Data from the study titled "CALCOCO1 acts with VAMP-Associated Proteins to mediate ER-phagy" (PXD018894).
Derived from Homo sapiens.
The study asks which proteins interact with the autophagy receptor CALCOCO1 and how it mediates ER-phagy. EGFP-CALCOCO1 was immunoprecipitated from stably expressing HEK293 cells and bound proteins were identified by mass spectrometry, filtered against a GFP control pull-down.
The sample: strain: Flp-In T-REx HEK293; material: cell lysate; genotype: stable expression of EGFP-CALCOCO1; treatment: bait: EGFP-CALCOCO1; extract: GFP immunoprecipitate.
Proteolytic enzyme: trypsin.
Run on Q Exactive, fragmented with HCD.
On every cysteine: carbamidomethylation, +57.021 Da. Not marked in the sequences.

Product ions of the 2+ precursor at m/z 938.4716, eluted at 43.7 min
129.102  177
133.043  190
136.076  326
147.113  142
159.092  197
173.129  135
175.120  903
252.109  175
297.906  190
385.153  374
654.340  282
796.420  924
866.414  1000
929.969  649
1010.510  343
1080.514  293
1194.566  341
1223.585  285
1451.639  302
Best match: [-17.0265]-QLCLRPDVDNHWALR (confidence 0.90)
Formula: C82H126N26O23S | Calculated monoisotopic mass: 1874.9210 Da | Precursor error: +4.1 ppm | Explained intensity: 78% | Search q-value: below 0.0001 | Protein match: Transcription initiation factor TFIID subunit 6 (TAF6, P49848) | Location: 316-330 | Taxon: Homo sapiens | Measured neutral mass: 1874.929 Da
Annotation: 133.043 (imm C(cam)); 159.092 (imm W); 175.120 (y1); 252.109 (int(NH)); 385.153 (b3); 654.340 (b5); 796.420 (y6); 866.414 (b7); 929.969 (p-NH3^2); 1010.510 (y8); 1080.514 (b9); 1194.566 (b10)